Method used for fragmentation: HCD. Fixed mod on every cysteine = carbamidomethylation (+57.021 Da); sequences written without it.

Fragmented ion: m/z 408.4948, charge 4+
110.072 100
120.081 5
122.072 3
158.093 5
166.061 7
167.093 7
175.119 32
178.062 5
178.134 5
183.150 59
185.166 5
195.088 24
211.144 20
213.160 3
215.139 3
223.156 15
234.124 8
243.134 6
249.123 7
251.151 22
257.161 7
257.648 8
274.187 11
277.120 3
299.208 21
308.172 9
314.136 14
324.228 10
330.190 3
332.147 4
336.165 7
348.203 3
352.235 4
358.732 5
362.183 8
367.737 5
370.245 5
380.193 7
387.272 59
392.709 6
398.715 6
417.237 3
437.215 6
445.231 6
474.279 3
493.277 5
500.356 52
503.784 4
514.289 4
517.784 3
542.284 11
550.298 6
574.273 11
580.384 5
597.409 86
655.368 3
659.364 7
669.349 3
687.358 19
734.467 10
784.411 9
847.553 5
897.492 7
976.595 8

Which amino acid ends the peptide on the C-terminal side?
The residue is arginine (R).

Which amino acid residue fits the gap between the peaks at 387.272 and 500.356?
The observed gap, 113.084, agrees with the residue mass of leucine or isoleucine (L/I), 113.084.

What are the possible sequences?
PIHGHIELHPLLVR [99%]

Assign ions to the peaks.
y1+ = 175.119, y2+ = 274.187, y3+ = 387.272, y4+ = 500.356, y5+ = 597.409, y5++ = 299.208, y6+ = 734.467, y6++ = 367.737, y7+ = 847.553, y8+ = 976.595, y12+++ = 474.279, b2+ = 211.144, b3+ = 348.203, b5+ = 542.284, b6+ = 655.368, b7+ = 784.411, b7++ = 392.709, b8+ = 897.492, b9++ = 517.784, y1-NH3+ = 158.093, y2-NH3+ = 257.161, y3-NH3+ = 370.245, y5-NH3+ = 580.384, b3-H2O+ = 330.190, a2+ = 183.150, a5+ = 514.289, int. HG-CO = 167.093, int. LV-CO = 185.166, int. HG = 195.088, int. LV = 213.160, int. IE-CO = 215.139, int. IH-CO = 223.156, int. IE = 243.134, int. IH = 251.151, int. IHG = 308.172, int. PLL = 324.228, int. HGH = 332.147, int. HIE-H2O = 362.183, int. HIE = 380.193, int. GHIE = 437.215, int. IHGH = 445.231, int. HIEL = 493.277, imm H = 110.072

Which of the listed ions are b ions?
b2, b3, b5, b6, b7, b8 and b9.

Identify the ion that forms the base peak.
mz=110.072; ion=imm H; description=the immonium ion of histidine

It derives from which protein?
Deoxynucleoside triphosphate triphosphohydrolase SAMHD1 (SAMHD1, Q9Y3Z3), residues 121 to 134.

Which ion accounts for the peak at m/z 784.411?
Identity of m/z 784.411: b7+ - the first 7 residues (PIHGHIE), charge 1+.